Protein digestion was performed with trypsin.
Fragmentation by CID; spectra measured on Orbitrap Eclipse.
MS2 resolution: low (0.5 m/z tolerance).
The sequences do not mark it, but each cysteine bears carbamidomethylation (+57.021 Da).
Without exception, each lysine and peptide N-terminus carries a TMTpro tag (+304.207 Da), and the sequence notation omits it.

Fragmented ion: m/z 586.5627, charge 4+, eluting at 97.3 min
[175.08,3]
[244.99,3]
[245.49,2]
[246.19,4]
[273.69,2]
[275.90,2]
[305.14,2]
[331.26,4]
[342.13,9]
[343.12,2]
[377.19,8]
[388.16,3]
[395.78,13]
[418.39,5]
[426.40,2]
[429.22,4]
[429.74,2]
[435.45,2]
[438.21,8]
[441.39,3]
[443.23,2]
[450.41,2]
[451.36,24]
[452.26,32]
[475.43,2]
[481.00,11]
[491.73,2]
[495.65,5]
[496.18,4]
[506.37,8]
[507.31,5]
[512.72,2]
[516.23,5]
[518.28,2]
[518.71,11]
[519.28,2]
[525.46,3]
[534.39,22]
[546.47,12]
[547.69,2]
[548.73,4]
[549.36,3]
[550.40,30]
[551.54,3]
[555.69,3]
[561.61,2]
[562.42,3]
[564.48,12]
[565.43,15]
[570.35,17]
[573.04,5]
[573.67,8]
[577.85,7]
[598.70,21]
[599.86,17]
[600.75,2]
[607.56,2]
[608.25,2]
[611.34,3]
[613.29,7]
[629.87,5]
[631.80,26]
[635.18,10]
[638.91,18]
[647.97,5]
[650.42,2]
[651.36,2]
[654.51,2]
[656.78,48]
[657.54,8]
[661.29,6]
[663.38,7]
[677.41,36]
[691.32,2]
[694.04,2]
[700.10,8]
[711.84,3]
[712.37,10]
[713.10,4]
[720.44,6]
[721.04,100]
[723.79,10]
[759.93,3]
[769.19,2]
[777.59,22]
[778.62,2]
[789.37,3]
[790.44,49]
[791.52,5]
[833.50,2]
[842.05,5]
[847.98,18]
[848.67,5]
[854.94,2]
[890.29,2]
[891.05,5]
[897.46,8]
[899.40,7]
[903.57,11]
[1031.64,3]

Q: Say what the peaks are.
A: y(1) +R 175.08, y(2) +A 246.19, y(3) +M 377.19, y(4) +E 506.37, y(5) +E 635.18, y(6)++ +K 534.39, y(8)++ +NM 656.78, y(9)++ +Q 721.04, y(9)+++ 481.00, y(10)++ +I 777.59, y(10)+++ 518.71, y(11)++ +E 842.05, b(1) +L 418.39, b(2) +Q 546.47, b(3) +D 661.29, b(4) +E 790.44, b(4)++ 395.78, b(5) +I 903.57, b(5)++ 452.26, b(6) +Q 1031.64, b(7)++ +N 573.67, b(8)++ +M 638.91, b(7)-H2O++ 564.48, b(4) isotope 791.52

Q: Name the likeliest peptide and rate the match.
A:
  LQDEIQNMKEEMAR (confidence 99%)

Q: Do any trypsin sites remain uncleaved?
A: The enzyme failed to cut after K9, giving a count of 1.

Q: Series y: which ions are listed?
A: y1, y2, y3, y4, y5, y6, y8, y9, y10 and y11.